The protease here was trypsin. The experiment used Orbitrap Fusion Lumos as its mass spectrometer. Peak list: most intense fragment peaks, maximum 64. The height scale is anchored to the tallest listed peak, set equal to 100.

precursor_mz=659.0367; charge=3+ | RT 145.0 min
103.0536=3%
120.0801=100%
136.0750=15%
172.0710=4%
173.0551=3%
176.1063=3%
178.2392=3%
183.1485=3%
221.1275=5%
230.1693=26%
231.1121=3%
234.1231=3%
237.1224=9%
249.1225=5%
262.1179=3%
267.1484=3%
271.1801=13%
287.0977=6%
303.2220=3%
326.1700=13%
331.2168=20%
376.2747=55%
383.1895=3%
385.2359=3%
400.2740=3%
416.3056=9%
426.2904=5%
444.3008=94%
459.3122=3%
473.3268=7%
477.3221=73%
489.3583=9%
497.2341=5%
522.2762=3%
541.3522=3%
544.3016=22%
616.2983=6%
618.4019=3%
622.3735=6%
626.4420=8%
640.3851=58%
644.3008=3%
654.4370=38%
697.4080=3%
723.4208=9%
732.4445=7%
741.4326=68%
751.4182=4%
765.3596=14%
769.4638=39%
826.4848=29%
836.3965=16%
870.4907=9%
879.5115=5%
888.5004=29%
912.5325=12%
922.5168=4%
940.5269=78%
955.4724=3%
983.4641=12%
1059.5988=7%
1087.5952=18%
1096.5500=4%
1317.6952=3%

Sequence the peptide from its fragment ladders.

Precursor: m/z 659.0367; charge: 3+; neutral mass: 1974.088 Da.

y series, read from the C-terminus, beginning at water plus a proton (19.018):
y1 376.2747: +357.2569 = K(+229.16)
y2 477.3221: +101.0474 = T
y3 640.3851: +163.0630 = Y
y4 741.4326: +101.0475 = T
y5 888.5004: +147.0678 = F
MH+ - last y ion: 1086.60 = an open gap

For the b series, read from the N-terminus and start from a proton (1.007):
b1 331.2168: +330.2095 = T with the terminal +229.16
b2 444.3008: +113.0840 = L/I
b3 541.3522: +97.0514 = P
b4 654.4370: +113.0848 = L/I
b5 769.4638: +115.0268 = D
b6 826.4848: +57.0210 = G
b7 940.5269: +114.0421 = N
b8 1087.5952: +147.0683 = F

Peptide: [TMT6plex]-TIPIDGNFFTYTK[TMT6plex] | calculated mass: 1974.087 Da. Telling L from I takes more than these masses.

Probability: 0.99
Matched peaks: {"376.2747": "y1", "477.3221": "y2", "640.3851": "y3", "741.4326": "y4", "888.5004": "y5", "331.2168": "b1", "444.3008": "b2", "541.3522": "b3", "654.4370": "b4", "769.4638": "b5", "826.4848": "b6", "940.5269": "b7", "1087.5952": "b8", "459.3122": "y2-H2O", "622.3735": "y3-H2O", "723.4208": "y4-H2O", "870.4907": "y5-H2O", "426.2904": "b2-H2O", "922.5168": "b7-H2O", "1317.6952": "b10-H2O", "303.2220": "a1", "416.3056": "a2", "626.4420": "a4", "912.5325": "a7", "1059.5988": "a8", "172.0710": "internal-GN", "173.0551": "internal-DG", "221.1275": "internal-FT-CO", "231.1121": "internal-FT-H2O", "234.1231": "internal-NF-CO", "249.1225": "internal-FT", "262.1179": "internal-NF", "287.0977": "internal-DGN", "326.1700": "internal-PID", "383.1895": "internal-PIDG", "497.2341": "internal-PIDGN", "644.3008": "internal-PIDGNF", "120.0801": "immonium F", "136.0750": "immonium Y", "230.1693": "whole tag"}